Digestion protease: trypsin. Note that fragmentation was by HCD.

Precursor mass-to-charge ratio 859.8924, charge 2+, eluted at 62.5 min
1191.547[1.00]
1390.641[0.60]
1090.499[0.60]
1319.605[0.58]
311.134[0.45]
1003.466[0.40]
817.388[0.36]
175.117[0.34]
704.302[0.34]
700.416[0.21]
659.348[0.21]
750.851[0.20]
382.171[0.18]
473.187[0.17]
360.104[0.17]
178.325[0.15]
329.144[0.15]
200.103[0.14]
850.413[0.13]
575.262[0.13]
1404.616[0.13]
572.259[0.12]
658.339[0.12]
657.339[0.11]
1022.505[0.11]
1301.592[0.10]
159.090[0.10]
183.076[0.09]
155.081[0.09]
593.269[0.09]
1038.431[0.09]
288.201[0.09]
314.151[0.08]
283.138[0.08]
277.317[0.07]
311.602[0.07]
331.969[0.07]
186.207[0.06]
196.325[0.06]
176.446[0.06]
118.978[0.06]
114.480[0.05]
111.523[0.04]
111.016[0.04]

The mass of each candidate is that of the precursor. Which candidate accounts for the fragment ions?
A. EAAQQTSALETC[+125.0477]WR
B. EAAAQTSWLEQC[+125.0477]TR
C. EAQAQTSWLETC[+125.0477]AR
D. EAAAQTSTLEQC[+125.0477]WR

Option: C; peptide: EAQAQTSWLETC[+125.0477]AR.

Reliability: 0.99
Peak assignments:
W immonium: 159.090
y1: 175.117
b2-H2O: 183.076
int AQ: 200.103
b3-H2O: 311.134
b3: 329.144
b4-H2O: 382.171
y4: 575.262
y5: 704.302
y12-H2O^2+: 750.851
y6: 817.388
y7: 1003.466
y8: 1090.499
y9: 1191.547
y10-H2O: 1301.592
y10: 1319.605
y11: 1390.641